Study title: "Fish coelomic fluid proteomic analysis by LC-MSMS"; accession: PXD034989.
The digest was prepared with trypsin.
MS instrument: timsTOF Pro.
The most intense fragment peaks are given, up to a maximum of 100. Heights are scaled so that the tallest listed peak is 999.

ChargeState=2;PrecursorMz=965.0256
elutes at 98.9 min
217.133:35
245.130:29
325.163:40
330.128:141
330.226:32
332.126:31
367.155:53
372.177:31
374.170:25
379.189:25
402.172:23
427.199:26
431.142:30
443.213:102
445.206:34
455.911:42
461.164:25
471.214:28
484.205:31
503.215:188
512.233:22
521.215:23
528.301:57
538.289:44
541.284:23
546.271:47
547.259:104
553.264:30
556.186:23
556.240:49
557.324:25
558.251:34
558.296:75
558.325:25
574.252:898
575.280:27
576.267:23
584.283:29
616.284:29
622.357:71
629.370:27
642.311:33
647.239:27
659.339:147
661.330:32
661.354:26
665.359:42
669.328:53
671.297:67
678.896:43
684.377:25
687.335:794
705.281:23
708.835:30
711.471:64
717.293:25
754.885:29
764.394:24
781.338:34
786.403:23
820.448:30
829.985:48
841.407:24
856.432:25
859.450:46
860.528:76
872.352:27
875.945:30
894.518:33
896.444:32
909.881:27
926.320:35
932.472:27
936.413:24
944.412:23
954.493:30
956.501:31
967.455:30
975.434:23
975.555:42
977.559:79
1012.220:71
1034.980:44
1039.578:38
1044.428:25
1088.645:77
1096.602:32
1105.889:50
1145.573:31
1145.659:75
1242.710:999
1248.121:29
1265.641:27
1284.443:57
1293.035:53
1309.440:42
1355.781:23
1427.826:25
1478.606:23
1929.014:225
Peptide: MIEEAIPGIDVLSLMIGK
Reliability: 99%
Mods: none
Chemical formula: C86H149N19O26S2
Calculated mass: 1928.0363 Da
Precursor error: +0.2 ppm
Backbone bonds with an ion: 9 of 17
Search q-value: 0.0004
Measured neutral mass: 1928.037 Da
Order not shown by the fragments: M1-I2, V11-K18
Peak labels:
1242.710  y12
574.252  b5
687.335  b6
503.215  b4
659.339  a6
330.128  internal EEA
443.213  internal IEEA
1088.645  y10
860.528  y8
1145.659  y11
669.328  b6-H2O
556.240  b5-H2O
975.555  y9
217.133  a2
372.177  internal IEE
956.501  prec-NH3 2+
954.493  b9
245.130  b2
374.170  b3
841.407  b8
1355.781  y13